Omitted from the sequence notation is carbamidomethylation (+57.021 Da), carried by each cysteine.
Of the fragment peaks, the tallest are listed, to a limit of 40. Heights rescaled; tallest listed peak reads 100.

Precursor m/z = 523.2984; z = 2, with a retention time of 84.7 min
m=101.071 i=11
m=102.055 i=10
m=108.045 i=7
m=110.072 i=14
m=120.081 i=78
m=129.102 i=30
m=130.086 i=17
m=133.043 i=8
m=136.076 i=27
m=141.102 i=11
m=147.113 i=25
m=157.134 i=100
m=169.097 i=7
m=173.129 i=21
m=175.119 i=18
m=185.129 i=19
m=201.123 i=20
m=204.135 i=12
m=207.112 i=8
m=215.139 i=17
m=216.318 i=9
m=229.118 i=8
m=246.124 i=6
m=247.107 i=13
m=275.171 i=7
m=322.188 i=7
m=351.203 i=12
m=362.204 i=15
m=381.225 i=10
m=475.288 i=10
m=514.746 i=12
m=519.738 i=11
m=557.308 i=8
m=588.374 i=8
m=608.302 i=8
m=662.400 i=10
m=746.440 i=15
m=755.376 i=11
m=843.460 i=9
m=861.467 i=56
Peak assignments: 129.102 (y1-H2O); 130.086 (y1-NH3); 147.113 (y1); 157.134 (a2); 185.129 (b2); 201.123 (y2-NH3); 215.139 (internal TL); 229.118 (internal IN(+0.98)); 275.171 (y3); 362.204 (y4); 475.288 (y5); 588.374 (y6); 746.440 (y8); 843.460 (y9-H2O); 861.467 (y9)
Matches:
1. AIN(+0.98)GTLLSGAK (0.99)
Monoisotopic mass: 1044.5815 Da; Precursor error: +0.7 ppm; Intensity explained: 50%; Source protein: Isoform 2 of Synaptotagmin-7 (SYT7, O43581-2); Residues the ladder does not order: A1-I2, G4-T5, G9-A10

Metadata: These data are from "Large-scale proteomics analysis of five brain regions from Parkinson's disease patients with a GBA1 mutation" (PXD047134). Taxonomy: Homo sapiens. Sample conditions: material: brain tissue; clinical group: idiopathic Parkinson's disease. The protease used was trypsin. Fragmentation: HCD; instrument: Q Exactive HF.